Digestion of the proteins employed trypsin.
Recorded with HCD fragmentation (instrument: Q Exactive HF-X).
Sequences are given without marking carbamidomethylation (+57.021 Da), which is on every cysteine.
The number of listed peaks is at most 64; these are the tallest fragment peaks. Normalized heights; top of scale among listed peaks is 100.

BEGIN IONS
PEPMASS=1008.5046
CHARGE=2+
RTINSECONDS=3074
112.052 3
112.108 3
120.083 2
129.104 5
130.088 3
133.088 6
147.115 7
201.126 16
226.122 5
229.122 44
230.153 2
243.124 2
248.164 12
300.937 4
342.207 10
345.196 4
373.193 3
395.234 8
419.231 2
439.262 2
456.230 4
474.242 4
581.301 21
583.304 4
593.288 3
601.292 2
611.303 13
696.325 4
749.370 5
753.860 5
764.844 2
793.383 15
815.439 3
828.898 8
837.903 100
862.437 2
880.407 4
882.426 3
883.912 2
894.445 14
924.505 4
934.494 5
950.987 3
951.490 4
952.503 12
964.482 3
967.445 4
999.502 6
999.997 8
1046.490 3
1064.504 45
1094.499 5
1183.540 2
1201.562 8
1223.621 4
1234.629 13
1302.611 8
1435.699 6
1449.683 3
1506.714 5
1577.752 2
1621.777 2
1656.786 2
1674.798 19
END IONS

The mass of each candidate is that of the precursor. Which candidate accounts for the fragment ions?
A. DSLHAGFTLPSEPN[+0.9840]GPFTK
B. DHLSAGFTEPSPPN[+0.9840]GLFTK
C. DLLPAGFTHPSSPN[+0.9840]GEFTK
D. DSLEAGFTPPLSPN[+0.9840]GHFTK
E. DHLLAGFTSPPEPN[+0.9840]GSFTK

Chosen: C (DLLPAGFTHPSSPN[+0.9840]GEFTK).

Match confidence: 99%
Annotation:
imm F 120.083
y1-H2O 129.104
y1-NH3 130.088
y1 147.115
a2 201.126
PAG internal 226.122
b2 229.122
y2-H2O 230.153
y2 248.164
b3 342.207
PAGF internal 373.193
y3 395.234
b4 439.262
PAGFT internal 474.242
y5 581.301
y11++ 601.292
PAGFTH internal 611.303
y6 696.325
y14++ 753.860
y7 793.383
b8 815.439
y16-H2O++ 828.898
y16++ 837.903
y8 880.407
y17++ 894.445
a9 924.505
b9-H2O 934.494
y18++ 950.987
y18++ iso1 951.490
b9 952.503
y9 967.445
prec-H2O++ 999.502
prec-NH3++ 999.997
y10-H2O 1046.490
y10 1064.504
y11 1201.562
b12 1223.621
y12 1302.611
b14 1435.699
y13 1449.683
y14 1506.714
y15 1577.752
b16 1621.777
y16-H2O 1656.786
y16 1674.798